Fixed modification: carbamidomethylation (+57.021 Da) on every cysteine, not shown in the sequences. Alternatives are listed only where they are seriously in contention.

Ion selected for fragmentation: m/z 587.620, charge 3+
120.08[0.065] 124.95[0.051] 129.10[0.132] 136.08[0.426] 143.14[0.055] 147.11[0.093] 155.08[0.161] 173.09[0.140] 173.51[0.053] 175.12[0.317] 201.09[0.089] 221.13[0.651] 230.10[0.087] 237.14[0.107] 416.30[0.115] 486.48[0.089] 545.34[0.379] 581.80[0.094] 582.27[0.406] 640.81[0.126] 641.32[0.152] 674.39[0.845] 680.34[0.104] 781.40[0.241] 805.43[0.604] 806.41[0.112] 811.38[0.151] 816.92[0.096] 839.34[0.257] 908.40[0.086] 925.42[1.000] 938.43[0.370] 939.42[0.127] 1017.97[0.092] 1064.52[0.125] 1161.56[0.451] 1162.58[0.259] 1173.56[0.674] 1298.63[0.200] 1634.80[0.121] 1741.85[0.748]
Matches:
1. EAYVHPCVMEELKR, 99%
PTMs: only the fixed ones
Chemical formula: C76H121N21O23S2
Theoretical neutral mass: 1759.8386 Da
Explained intensity: 49%
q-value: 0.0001
Neutral mass: 1759.838 Da
Residues whose order the peaks leave open: E1-A2, Y3-V4, C7-V8, L12-K13
Peaks accounted for:
y1 175.12
y3 416.30
y4 545.34
y5 674.39
y6 805.43
y8 1064.52
y9 1161.56
y10 1298.63
b2 201.09
y10-H2O++ 640.81
y10-NH3++ 641.32
b5-H2O 582.27
b7-H2O 839.34
b8-H2O 938.43
a2 173.09
int. VH 237.14
immonium Y 136.08

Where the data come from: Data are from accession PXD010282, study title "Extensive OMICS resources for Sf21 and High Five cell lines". Species in the dataset: Spodoptera frugiperda and Trichoplusia ni. Conditions of this sample: strain: High Five; material: cells; extract: tryptic peptides, high pH reversed-phase prefractionated; method: MaxQuant Andromeda peak list, HCD FTMS. Proteolytic enzyme: trypsin. Fragment m/z values are singly charged equivalents where a charge could be assigned, and as recorded otherwise.